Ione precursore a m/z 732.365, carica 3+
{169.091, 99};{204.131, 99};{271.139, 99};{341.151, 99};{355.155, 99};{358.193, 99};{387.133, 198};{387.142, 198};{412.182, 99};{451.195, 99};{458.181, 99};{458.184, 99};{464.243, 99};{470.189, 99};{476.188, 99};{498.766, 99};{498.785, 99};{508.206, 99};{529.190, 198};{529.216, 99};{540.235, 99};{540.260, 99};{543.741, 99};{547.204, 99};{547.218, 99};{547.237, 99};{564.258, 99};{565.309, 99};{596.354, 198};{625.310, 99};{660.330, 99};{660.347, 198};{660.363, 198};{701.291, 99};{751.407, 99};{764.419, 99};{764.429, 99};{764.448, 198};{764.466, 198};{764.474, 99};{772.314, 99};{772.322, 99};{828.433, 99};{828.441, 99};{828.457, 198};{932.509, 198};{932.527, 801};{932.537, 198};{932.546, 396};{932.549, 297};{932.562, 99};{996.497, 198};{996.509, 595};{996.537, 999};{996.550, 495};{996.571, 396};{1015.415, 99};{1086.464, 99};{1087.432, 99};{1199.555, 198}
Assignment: EM[Oxidation]QAAPGAEGGALPAPAPVAAM[Oxidation]R
Confidence: 90%
Elemental formula: C92H151N27O31S2 | Monoisotopic mass: 2194.0511 Da | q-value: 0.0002 | Order not fixed by the main ion series: E1-A4, P6-G7, E9-G11, P14-A15, P16-A17, P18-R23
Annotated peaks: 271.139 internal-QAA | 387.133 b3-H2O | 412.182 b4-CH4SO | 476.188 b4 | 498.766 y10(2+) | 529.216 b5-H2O | 547.218 b5 | 596.354 y6-CH4SO | 660.347 y6 | 701.291 b7 | 772.322 b8 | 828.441 y8 | 932.527 y10-CH4SO | 996.537 y10 | 1015.415 b11 | 1086.464 b12 | 1199.555 b13

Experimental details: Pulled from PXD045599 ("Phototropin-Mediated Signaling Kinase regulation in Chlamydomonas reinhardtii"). The analysed material came from Chlamydomonas reinhardtii. Enzyme used for proteolysis: trypsin. Data acquired on TripleTOF 5600.